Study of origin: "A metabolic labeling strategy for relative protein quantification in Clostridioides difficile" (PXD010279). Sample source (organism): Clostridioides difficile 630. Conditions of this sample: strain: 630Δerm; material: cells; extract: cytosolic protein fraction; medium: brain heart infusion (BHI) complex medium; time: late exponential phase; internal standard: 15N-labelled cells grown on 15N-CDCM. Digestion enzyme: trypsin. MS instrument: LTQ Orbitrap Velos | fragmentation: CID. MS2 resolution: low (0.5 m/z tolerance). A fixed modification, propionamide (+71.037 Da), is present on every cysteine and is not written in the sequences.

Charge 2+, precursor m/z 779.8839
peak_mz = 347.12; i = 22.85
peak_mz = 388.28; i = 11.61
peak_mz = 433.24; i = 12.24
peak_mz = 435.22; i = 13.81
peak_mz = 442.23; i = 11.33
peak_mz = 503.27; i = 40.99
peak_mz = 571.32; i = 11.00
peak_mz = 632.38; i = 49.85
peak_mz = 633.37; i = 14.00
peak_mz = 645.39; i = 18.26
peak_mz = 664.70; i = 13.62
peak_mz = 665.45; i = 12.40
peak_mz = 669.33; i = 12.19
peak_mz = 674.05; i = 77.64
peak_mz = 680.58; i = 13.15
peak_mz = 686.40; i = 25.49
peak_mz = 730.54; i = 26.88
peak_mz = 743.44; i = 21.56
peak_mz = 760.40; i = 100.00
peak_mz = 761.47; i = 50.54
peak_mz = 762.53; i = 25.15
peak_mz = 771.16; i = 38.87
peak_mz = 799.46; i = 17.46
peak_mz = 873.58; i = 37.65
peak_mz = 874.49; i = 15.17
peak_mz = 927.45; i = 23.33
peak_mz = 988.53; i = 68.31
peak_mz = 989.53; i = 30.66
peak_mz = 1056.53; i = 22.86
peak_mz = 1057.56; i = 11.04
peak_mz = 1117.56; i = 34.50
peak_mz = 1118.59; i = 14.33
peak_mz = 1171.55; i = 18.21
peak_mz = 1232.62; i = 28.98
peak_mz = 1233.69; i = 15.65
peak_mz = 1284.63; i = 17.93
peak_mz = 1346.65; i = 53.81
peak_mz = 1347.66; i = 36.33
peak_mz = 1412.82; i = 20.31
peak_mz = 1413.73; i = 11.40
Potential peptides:
1. VLNDEDIQEDIQK (prob. 0.99)
Mass error: +0.7 ppm; Cleavages seen: 12 of 12; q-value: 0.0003; Source protein: Protein translocase subunit SecA 2 (secA2, Q183M9); Protein positions: 623-635; Taxon: Clostridioides difficile; Observed mass: 1557.753 Da; Residues whose order the peaks leave open: none
Marked peaks: [(760.40, "y6"), (674.05, "y11(2+)"), (988.53, "y8"), (1346.65, "y11"), (761.47, "y6+i"), (632.38, "y5"), (503.27, "y4"), (771.16, "p-H2O(2+)"), (873.58, "y7"), (1347.66, "y11+i"), (1117.56, "y9"), (989.53, "y8+i"), (1232.62, "y10"), (730.54, "y12(2+)"), (686.40, "b6"), (927.45, "b8"), (1056.53, "b9"), (743.44, "y6-NH3"), (1412.82, "b12"), (1171.55, "b10"), (1284.63, "b11"), (799.46, "b7"), (1233.69, "y10+i"), (874.49, "y7+i"), (1118.59, "y9+i"), (633.37, "y5+i"), (669.33, "b6-NH3"), (388.28, "y3"), (1413.73, "b12+i"), (442.23, "b4"), (1057.56, "b9+i"), (571.32, "b5")]